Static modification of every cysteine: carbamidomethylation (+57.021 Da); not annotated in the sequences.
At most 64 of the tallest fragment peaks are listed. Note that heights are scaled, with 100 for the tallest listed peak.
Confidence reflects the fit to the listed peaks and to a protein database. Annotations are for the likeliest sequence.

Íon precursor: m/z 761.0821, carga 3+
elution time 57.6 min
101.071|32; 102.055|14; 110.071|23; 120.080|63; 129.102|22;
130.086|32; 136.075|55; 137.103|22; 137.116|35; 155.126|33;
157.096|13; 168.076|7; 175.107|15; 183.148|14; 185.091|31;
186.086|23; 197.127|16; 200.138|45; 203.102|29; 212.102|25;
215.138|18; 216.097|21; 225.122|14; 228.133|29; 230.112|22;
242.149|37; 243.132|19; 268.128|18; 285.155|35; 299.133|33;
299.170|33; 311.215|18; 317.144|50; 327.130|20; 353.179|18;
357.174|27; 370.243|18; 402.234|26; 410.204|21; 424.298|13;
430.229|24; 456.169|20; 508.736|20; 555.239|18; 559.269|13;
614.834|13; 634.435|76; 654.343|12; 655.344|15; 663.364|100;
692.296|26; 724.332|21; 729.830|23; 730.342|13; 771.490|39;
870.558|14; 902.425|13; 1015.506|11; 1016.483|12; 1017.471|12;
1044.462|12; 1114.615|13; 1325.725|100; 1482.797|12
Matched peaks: 155.126 = y_1 +K[+8.0142]; 311.215 = y_3 +GV; 424.298 = y_4 +L; 634.435 = y_6 +PL; 771.490 = y_7 +H; 870.558 = y_8 +V; 1114.615 = y_10 +DE; 614.834 = y_11^2+ +N; 1325.725 = y_12 +P; 663.364 = y_12^2+; 203.102 = b_2 +TT; 317.144 = b_3 +N; 430.229 = b_4 +I; 559.269 = b_5 +E; 137.116 = y_1-H2O; 185.091 = b_2-H2O; 299.133 = b_3-H2O; 654.343 = b_6-H2O; 175.107 = a_2; 402.234 = a_4; 285.155 = int(QGV); 299.170 = int(LQG); 327.130 = int(PND); 357.174 = int(NIE); 456.169 = int(PNDE); 555.239 = int(PNDEV); 692.296 = int(PNDEVH); 101.071 = imm. Q; 102.055 = imm. E; 110.071 = imm. H
Peptide candidates: {"TTNIELQGVPNDEVHPLLGVK[+8.0142]": "99%"}
Elemental formula: C94[13C]6H165N25[15N]2O33
Explained intensity: 56%
Cleavages seen: 13 of 20
Source protein: Retinoblastoma-binding protein 5 (RBBP5, Q15291)
Protein's organism: Homo sapiens
Neutral mass: 2280.224 Da
Order taken from the database: L6-V9, D12-E13, P16-L17, G19-V20

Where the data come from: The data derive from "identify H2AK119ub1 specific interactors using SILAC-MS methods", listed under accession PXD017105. The biological material was derived from Homo sapiens. Recorded for this sample: strain: HEK293T; material: nuclear extract pull-down; extract: mononucleosome pull-down, in-gel digest; bait: H2AK119ub1 mononucleosome and unmodified H2A mononucleosome mixed. The digestion used trypsin. Which instrument and fragmentation? Q Exactive and HCD.